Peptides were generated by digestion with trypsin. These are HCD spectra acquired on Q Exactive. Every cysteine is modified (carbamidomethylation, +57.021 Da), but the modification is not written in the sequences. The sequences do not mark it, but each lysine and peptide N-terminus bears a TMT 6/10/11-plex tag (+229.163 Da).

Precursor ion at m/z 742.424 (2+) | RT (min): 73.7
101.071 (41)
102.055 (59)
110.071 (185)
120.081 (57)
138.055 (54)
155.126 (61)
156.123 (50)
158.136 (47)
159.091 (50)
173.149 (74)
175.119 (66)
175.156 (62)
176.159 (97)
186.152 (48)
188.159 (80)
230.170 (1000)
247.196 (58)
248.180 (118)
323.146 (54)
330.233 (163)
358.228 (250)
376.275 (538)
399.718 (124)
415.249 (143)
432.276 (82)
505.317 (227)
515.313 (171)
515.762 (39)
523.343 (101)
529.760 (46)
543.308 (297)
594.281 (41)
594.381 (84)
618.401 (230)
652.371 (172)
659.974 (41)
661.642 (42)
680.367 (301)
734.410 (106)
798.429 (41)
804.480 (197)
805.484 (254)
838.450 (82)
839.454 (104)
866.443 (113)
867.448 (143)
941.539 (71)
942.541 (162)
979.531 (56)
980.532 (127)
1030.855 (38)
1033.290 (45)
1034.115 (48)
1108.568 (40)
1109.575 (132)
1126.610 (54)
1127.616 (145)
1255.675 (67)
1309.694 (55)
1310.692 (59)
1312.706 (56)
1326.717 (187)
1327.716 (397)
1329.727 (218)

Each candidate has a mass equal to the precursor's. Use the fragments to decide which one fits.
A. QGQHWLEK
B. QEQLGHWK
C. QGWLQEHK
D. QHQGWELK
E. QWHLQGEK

A - QGQHWLEK. Matched b and y fragment ions: 13 for A, 4 for B, 5 for C, 8 for D and 6 for E.

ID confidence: high
Ion assignments: 376.28 -> y1 +K, 505.32 -> y2 +E, 618.40 -> y3 +L, 804.48 -> y4 +W, 941.54 -> y5 +H, 1126.61 -> y7 +GQ, 358.23 -> b1 +Q, 415.25 -> b2 +G, 543.31 -> b3 +Q, 680.37 -> b4 +H, 866.44 -> b5 +W, 979.53 -> b6 +L, 1108.57 -> b7 +E, 330.23 -> a1, 515.31 -> a3, 652.37 -> a4, 838.45 -> a5, 323.15 -> GQH internal, 101.07 -> Imm-Q, 102.06 -> Imm-E, 110.07 -> Imm-H, 159.09 -> Imm-W, 230.17 -> intact tag